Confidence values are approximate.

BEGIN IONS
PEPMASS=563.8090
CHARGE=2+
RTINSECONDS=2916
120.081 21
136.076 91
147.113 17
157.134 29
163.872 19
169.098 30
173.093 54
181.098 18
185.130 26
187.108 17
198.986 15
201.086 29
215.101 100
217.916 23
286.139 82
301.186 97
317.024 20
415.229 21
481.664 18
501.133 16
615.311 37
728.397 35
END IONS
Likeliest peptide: VDAIIAENPGK - 99%
Formula: C49H83N13O17 | Theoretical neutral mass: 1125.6030 Da | Cleavages seen: 7 of 10 | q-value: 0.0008 | Taxon: Aspergillus fumigatus | Measured neutral mass: 1125.603 Da | Order not shown by the fragments: V1-D2, A6-E7, P9-G10
Fragment assignments:
215.101	b2
301.186	y3
286.139	b3
173.093	internal-AE-CO
615.311	y6
728.397	y7
201.086	internal-AE
157.134	internal-AI-CO
185.130	internal-AI
415.229	y4
187.108	a2
147.113	y1

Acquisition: The sample material stems from Aspergillus fumigatus CEA10. Sample conditions: strain: CEA10; extract: SDS buffer extract. Digestion of the proteins employed trypsin. The mass spectrometer used for acquisition was Q Exactive HF.